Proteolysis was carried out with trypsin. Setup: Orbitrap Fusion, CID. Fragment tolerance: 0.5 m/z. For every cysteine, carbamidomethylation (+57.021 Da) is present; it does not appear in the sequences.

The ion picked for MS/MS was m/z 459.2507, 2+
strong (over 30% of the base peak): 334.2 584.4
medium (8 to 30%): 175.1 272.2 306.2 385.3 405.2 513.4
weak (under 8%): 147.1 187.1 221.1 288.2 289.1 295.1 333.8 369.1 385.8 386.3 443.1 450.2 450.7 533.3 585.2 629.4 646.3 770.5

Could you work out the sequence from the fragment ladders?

Charge 2+ and m/z 459.2507 put the neutral mass of the precursor at 916.487 Da.

y series, read from the C-terminus, beginning at water plus a proton (19.018):
y1 175.1: +156.1 = R
y2 272.2: +97.1 = P
y3 385.3: +113.1 = L/I
y4 513.4: +128.1 = K/Q
y5 584.4: +71.0 = A
y6 770.5: +186.1 = W
MH+ exceeds the last y ion by 147.0, corresponding to F

For the b series, read from the N-terminus and start from a proton (1.007):
b2 334.2: +333.2 = a gap (could be F + W, or M(+15.99) + W, in either order)
b3 405.2: +71.0 = A
b4 533.3: +128.1 = K/Q
b5 646.3: +113.0 = L/I
Beyond the last b ion, up to the whole peptide (MH+, less water): 253.2 = a gap (could be P + R, in either order)

Calculated mass 916.492 Da; matched peptide FWAQIPR. Telling L from I or K from Q takes more than these masses.

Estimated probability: 0.99
Annotated peaks: 175.1 is y1 | 272.2 is y2 | 306.2 is a2 | 334.2 is b2 | 385.3 is y3 | 385.8 is y6++ | 405.2 is b3 | 450.2 is p-H2O++ | 513.4 is y4 | 533.3 is b4 | 584.4 is y5 | 629.4 is b5-NH3 | 646.3 is b5 | 770.5 is y6